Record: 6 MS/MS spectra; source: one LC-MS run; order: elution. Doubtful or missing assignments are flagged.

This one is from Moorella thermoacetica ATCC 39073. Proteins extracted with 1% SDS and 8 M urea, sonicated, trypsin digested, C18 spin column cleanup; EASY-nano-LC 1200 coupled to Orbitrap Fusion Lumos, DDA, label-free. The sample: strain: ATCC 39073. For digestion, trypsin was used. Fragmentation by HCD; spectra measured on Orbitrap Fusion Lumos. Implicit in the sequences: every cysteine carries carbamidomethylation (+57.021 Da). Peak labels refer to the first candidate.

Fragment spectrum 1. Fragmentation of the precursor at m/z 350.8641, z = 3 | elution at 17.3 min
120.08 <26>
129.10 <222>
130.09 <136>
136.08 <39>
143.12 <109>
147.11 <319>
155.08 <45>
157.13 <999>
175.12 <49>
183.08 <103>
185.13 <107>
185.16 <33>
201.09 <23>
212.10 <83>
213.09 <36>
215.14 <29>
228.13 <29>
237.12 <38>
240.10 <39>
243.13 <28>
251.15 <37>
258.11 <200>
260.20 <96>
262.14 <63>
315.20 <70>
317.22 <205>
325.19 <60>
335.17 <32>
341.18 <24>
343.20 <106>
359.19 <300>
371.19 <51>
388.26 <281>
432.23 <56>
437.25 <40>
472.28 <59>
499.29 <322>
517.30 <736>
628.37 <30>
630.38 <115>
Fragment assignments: 147.11: y1 +K; 335.17: y3 +GM; 432.23: y4 +P; 129.10: y1-H2O; 130.09: y1-NH3
Sequences that fit:
  ILHGPTPGMK (0.70)
  EM(ox)KKEAAVK isolated at M+1 (0.15)
More than one peptide fits the precursor and some of the fragments.

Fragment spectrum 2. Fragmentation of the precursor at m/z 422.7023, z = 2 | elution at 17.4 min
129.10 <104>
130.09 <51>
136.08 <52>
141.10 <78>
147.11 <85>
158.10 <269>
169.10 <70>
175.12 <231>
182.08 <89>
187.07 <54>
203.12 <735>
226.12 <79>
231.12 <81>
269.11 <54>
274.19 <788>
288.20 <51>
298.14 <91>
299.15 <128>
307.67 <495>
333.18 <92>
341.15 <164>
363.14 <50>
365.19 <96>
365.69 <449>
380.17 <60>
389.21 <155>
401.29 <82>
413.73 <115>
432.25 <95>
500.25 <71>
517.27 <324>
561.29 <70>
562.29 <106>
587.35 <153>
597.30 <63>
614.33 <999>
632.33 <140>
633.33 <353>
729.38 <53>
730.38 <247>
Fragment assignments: 182.08: y1 +Y; 269.11: y2 +S; 380.17: b3 +QHN; 363.14: b3-NH3; 136.08: immonium Y
Sequences that fit:
  QHNPVSY (0.35)

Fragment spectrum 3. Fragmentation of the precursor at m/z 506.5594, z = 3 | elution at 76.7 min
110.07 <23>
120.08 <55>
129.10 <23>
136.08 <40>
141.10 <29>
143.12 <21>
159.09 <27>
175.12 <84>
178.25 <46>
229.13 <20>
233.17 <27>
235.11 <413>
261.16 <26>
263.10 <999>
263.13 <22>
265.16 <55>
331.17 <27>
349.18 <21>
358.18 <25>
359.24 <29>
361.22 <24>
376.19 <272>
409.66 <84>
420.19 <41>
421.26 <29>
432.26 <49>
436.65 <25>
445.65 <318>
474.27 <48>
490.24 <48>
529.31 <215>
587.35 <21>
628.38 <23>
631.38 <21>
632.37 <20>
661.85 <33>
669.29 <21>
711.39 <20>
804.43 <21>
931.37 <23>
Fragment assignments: 175.12: y1 +R; 361.22: y3 +SV; 432.26: y4 +A; 529.31: y5 +P; 265.16: y5²⁺; 628.38: y6 +V; 120.08: immonium F
Sequences that fit:
  MEELFSDVPASVR and a calcium ion in place of two protons (+37.947 Da), position not fixed by the fragments (0.40)

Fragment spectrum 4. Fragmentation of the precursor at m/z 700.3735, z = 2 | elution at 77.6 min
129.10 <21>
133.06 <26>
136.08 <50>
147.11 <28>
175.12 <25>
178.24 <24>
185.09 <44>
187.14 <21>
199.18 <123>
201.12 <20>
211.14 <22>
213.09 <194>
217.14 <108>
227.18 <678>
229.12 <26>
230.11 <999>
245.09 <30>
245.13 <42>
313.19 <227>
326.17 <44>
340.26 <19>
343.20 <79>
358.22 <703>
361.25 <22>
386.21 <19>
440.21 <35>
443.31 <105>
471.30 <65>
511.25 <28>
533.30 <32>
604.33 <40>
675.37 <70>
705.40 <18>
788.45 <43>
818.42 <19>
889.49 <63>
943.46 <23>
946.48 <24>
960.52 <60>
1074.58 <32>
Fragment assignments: 147.11: y1 +K; 361.25: y3 +TI; 533.30: y5 +GD; 604.33: y6 +A; 675.37: y7 +A; 788.45: y8 +I; 889.49: y9 +T; 1074.58: y11 +NA; 213.09: b2 +PD; 326.17: b3 +L; 440.21: b4 +N; 511.25: b5 +A; 129.10: y1-H2O; 185.09: a2
Sequences that fit:
  PDLNATIAAGDTIK (0.99)
Mods: none
Elemental formula: C60H102N16O22
Calculated monoisotopic mass: 1398.7355 Da
Intensity explained: 16%
Bonds covered: 10 of 13

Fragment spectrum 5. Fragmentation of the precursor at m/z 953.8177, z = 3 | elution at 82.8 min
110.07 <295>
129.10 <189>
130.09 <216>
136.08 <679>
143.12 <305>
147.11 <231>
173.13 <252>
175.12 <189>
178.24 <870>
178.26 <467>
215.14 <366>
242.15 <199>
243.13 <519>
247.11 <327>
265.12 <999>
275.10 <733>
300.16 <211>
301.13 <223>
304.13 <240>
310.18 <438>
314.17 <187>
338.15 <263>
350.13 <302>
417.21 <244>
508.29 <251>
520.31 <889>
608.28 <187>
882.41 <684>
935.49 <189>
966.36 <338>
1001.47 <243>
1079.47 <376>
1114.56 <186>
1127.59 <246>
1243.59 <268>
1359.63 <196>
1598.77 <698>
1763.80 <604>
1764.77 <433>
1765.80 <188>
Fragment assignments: 175.12: y1 +R; 508.29: y4 +AVY; 1001.47: y8; 1114.56: y9 +I; 1243.59: y10 +E; 1763.80: y15; 882.41: y15²⁺; 243.13: b2 +LE; 314.17: b3 +A; 215.14: a2; 242.15: internal AGI; 110.07: immonium H; 136.08: immonium Y
Sequences that fit:
  LEAAGIQVITVPGNHDEITYNDAVYR isolated at M+1 (0.90)
Mods: none
Elemental formula: C126H196N34O42
Calculated monoisotopic mass: 2857.4246 Da
Intensity explained: 31%
Bonds covered: 8 of 25

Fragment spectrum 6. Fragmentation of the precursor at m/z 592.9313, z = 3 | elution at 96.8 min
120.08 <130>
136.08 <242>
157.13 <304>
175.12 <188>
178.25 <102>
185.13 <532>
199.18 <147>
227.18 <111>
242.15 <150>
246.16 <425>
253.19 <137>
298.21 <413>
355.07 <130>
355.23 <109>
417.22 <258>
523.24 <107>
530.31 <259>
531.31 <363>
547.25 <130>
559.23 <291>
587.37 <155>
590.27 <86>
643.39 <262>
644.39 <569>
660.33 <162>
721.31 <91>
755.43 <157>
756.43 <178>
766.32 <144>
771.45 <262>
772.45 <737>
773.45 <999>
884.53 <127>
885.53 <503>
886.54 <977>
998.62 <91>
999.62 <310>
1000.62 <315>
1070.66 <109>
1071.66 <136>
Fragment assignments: 175.12: y1 +R; 246.16: y2 +A; 547.25: y5 +GED; 660.33: y6 +L; 120.08: immonium F; 136.08: immonium Y
Sequences that fit:
  AGYFDLTPVDLGEDAR, carrying a calcium ion in place of two protons (+37.947 Da) at an undetermined site (0.40)